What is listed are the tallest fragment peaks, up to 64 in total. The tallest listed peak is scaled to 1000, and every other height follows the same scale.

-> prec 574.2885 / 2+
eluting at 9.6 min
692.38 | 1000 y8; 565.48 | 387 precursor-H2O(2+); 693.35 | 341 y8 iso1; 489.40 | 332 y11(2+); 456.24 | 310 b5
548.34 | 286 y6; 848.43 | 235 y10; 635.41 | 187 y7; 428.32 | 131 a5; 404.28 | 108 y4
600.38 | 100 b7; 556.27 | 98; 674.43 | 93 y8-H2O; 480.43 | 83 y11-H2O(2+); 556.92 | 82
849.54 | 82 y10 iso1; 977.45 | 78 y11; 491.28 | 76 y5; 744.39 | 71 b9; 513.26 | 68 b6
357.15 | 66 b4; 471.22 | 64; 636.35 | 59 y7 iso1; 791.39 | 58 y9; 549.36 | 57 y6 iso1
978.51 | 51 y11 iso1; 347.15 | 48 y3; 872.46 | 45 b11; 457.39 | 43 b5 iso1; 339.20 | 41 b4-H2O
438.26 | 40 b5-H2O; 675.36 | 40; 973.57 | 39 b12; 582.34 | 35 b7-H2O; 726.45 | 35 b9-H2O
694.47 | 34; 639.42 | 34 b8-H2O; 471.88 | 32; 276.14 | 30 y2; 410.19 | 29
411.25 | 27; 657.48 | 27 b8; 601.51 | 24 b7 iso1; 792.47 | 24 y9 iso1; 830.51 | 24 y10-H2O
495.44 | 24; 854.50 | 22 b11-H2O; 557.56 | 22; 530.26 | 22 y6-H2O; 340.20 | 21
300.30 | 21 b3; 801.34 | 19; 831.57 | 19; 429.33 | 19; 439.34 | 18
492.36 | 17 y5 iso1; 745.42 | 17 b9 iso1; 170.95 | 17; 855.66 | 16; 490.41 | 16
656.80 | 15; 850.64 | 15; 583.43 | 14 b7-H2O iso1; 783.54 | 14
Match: AVEGVGSGSGATR, confident
Mods: none | Elemental formula: C45H78N16O19 | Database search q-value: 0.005 | Neutral mass: 1146.562 Da | Residues the ladder does not order: A1-V2

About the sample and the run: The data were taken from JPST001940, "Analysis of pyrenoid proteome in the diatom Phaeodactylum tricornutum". The biological source of the sample is Phaeodactylum tricornutum. Enzyme: trypsin. Instrument used: LTQ Orbitrap. Low-resolution MS/MS; allow 0.5 m/z on fragment masses.